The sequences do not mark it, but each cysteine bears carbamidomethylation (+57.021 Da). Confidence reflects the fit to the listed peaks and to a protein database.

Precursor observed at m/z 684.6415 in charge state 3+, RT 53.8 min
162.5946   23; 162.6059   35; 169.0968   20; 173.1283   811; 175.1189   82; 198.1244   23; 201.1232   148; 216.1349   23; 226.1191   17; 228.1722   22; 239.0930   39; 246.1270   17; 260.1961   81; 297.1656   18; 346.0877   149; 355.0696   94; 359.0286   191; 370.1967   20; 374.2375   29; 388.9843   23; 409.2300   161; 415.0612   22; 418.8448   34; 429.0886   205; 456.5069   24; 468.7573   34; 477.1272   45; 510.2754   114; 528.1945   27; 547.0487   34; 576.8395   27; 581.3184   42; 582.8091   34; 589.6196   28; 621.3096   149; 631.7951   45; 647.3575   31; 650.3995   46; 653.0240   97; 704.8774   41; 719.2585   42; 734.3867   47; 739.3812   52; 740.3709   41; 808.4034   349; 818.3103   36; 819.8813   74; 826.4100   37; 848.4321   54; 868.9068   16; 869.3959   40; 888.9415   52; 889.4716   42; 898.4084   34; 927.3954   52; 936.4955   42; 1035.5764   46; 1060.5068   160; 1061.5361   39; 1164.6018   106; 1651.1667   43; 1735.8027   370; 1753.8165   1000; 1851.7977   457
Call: SIDDDMIEVKS[Phospho]GTATPHR
Conf.: near certain, 99%
Modified residues: phosphorylation on S11
Molecular formula: C81H135N24O34PS
Error: -0.2 ppm
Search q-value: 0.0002
Neutral mass: 2050.903 Da
Peaks accounted for:
173.13,a_2+
175.12,y_1+
201.12,b_2+
228.17,internal-VK
346.09,internal-DDD
370.20,y_7++
409.23,y_3+
468.76,y_9-H3PO4++
477.13,internal-DDDM
510.28,y_4+
528.19,b_5-H2O+
581.32,y_5+
582.81,y_11-H3PO4++
631.80,y_11++
704.88,y_13-H3PO4++
739.38,y_7+
808.40,y_8-H3PO4+
936.50,y_9-H3PO4+
1035.58,y_10-H3PO4+
1164.60,y_11-H3PO4+
1753.82,y_16-H3PO4+
1851.80,y_16+

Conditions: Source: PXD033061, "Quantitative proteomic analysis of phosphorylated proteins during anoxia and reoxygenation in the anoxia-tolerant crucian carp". The sample originates from Carassius carassius. Sample details: material: brain; extract: phosphopeptides (TiO2 enrichment). Proteins were proteolysed with trypsin. Spectra from Q Exactive.